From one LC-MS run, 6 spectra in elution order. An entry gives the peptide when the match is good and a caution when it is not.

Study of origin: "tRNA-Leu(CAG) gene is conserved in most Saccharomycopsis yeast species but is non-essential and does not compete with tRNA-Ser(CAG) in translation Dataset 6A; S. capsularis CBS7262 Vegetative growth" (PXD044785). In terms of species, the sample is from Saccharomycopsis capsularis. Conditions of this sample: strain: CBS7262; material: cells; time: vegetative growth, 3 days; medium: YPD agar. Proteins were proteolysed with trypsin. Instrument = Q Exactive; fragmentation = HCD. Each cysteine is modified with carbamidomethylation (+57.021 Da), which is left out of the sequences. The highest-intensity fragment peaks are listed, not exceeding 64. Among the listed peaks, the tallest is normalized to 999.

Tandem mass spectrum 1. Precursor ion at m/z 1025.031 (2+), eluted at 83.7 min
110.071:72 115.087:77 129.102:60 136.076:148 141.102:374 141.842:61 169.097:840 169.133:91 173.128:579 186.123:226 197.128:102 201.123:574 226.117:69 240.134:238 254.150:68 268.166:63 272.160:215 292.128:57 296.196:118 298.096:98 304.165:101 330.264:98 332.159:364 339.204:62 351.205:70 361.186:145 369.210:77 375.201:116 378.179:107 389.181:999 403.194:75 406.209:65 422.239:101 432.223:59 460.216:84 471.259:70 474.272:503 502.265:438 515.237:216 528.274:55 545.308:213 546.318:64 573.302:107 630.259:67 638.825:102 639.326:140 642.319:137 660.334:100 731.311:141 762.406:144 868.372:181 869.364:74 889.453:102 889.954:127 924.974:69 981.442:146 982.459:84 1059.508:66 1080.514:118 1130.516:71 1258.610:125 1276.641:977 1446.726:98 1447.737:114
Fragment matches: nothing assigned
Rank 1: unassigned

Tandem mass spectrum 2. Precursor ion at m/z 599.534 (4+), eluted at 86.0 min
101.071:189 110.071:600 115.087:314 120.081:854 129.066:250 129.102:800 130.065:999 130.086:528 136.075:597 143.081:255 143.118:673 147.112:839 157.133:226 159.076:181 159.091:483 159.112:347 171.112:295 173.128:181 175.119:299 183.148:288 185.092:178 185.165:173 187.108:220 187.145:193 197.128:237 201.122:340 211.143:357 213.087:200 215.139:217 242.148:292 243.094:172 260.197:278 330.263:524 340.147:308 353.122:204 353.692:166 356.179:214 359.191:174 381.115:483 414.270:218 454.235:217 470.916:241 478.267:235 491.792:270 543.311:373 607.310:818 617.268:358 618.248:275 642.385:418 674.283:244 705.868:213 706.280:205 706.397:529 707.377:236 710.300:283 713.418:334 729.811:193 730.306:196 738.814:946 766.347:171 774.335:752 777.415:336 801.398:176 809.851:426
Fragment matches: nothing assigned
Rank 1: unknown

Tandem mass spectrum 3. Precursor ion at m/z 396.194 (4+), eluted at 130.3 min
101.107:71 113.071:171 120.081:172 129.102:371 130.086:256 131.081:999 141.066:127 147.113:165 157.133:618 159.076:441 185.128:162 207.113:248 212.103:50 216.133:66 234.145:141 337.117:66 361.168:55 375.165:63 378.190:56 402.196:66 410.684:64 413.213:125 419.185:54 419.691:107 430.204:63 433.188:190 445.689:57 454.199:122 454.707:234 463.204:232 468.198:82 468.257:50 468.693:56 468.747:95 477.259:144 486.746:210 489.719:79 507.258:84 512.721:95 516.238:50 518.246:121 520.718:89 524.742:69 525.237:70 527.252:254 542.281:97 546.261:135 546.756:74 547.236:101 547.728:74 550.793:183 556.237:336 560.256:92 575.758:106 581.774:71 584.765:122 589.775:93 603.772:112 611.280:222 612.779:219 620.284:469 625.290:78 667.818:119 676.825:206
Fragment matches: [(101.107, "immonium K"), (129.102, "y1-H2O"), (130.086, "y1-NH3"), (131.081, "a2"), (141.066, "b2-H2O"), (147.113, "y1"), (159.076, "b2"), (212.103, "b3-H2O"), (216.133, "y2-H2O"), (234.145, "y2"), (402.196, "y4-NH3"), (413.213, "internal NAIN"), (516.238, "y5-NH3"), (575.758, "y11-H2O^2"), (584.765, "y11^2"), (611.280, "y12-H2O^2"), (620.284, "y12^2"), (667.818, "y13-H2O^2"), (676.825, "y13^2")]
Rank 1: ASALADALNAINNASK, carrying a calcium ion in place of two protons (+37.947 Da) at an undetermined site
Probability: 40%
Lower-ranked matches: anything else (60%)

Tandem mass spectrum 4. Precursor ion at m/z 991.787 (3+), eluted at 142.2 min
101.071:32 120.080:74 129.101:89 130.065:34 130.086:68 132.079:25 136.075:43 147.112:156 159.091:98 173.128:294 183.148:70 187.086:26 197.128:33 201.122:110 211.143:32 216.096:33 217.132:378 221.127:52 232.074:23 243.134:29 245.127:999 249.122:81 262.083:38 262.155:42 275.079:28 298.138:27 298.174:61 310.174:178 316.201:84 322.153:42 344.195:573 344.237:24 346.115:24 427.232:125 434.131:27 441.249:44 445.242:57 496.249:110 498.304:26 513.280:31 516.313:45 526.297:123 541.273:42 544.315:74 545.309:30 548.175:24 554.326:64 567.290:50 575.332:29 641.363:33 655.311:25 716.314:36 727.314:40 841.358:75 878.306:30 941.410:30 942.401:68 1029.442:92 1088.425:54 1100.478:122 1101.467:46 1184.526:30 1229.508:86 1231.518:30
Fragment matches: [(120.080, "immonium F"), (129.101, "y1-H2O"), (130.086, "y1-NH3"), (136.075, "immonium Y"), (147.112, "y1"), (159.091, "immonium W"), (173.128, "a2"), (201.122, "b2"), (298.174, "b3"), (310.174, "y2"), (344.195, "internal VPF"), (346.115, "internal NCA"), (427.232, "b4-H2O"), (434.131, "internal GDNM[Oxidation]"), (441.249, "internal PFVP"), (445.242, "b4"), (496.249, "y3"), (516.313, "a5"), (526.297, "b5-H2O"), (541.273, "internal PISGW"), (544.315, "b5"), (567.290, "y4"), (641.363, "b6"), (727.314, "y5"), (841.358, "y6"), (942.401, "y7"), (1029.442, "y8"), (1100.478, "y9"), (1229.508, "y10")]
Rank 1: TVPFVPISGWNGDNM[Oxidation]IEASTNCAWYK
Probability: 65%
Lower-ranked matches: TVPFVPISGW[Oxidation]NGDNMIEASTNCAWYK (5%); anything else (30%)
The site of the modification is ambiguous.

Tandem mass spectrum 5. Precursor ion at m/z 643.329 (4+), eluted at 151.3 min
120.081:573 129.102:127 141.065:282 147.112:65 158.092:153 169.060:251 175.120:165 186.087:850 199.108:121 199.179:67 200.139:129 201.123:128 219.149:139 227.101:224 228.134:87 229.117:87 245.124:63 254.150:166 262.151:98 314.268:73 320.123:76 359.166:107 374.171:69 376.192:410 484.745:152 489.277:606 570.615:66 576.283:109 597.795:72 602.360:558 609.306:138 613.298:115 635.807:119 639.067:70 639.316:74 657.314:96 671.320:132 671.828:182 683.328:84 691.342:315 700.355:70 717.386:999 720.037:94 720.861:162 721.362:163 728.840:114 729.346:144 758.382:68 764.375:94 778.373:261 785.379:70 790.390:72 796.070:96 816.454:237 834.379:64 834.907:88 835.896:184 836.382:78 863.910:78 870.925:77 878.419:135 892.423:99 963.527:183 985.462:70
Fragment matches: [(120.081, "immonium F"), (158.092, "a2"), (169.060, "b2-NH3"), (175.120, "y1"), (186.087, "b2"), (199.108, "internal PE-CO"), (200.139, "internal NI-CO"), (201.123, "internal SL"), (227.101, "internal PE"), (228.134, "internal NI"), (229.117, "internal DI"), (245.124, "y2-NH3"), (262.151, "y2"), (359.166, "y3-NH3"), (374.171, "internal PEF"), (376.192, "y3"), (489.277, "y4"), (602.360, "y5"), (639.067, "precursor-NH3^4"), (639.316, "precursor-NH3^4+i"), (691.342, "b14^2"), (700.355, "y6-NH3"), (717.386, "y6"), (816.454, "y7"), (963.527, "y8")]
Rank 1: ANIDGFLVGGASLKPEFVDIINSR + a calcium ion in place of two protons (+37.947 Da) (site open)
Probability: 40%
Lower-ranked matches: anything else (60%)

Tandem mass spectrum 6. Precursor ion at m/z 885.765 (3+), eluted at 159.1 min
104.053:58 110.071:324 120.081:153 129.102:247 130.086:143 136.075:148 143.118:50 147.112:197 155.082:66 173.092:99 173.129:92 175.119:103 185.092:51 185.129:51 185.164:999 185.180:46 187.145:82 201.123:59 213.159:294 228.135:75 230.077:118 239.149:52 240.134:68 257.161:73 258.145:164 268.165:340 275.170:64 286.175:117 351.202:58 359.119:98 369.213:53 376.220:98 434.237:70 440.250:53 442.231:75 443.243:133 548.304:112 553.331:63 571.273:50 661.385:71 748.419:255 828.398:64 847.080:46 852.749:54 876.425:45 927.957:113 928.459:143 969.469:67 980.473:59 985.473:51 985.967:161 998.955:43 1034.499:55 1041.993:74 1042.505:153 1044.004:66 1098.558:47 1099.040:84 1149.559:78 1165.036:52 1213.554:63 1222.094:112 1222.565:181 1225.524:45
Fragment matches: [(104.053, "immonium M"), (110.071, "immonium H"), (120.081, "immonium F"), (129.102, "y1-H2O"), (130.086, "y1-NH3"), (147.112, "y1"), (155.082, "internal TA-H2O"), (173.092, "internal TA"), (173.129, "internal TV-CO"), (185.164, "a2"), (201.123, "internal TV"), (213.159, "b2"), (228.135, "internal IN"), (230.077, "internal ND"), (257.161, "y2-H2O"), (258.145, "y2-NH3"), (268.165, "internal ITA-H2O"), (275.170, "y2"), (286.175, "internal ITA"), (359.119, "internal NDE"), (376.220, "y3"), (434.237, "y8-H2O^2"), (442.231, "b4"), (443.243, "y8^2"), (548.304, "y5"), (571.273, "b5"), (661.385, "y6"), (748.419, "y7"), (852.749, "y23^3"), (969.469, "y18^2"), (1034.499, "y19-NH3^2"), (1099.040, "y20-NH3^2"), (1165.036, "y21^2"), (1213.554, "y22-NH3^2"), (1222.094, "y22^2"), (1225.524, "b11")]
Rank 1: VINDEFGIEEGLMTTVHSITATQK and a sodium ion in place of a proton (+21.982 Da), position not fixed by the fragments
Probability: 90%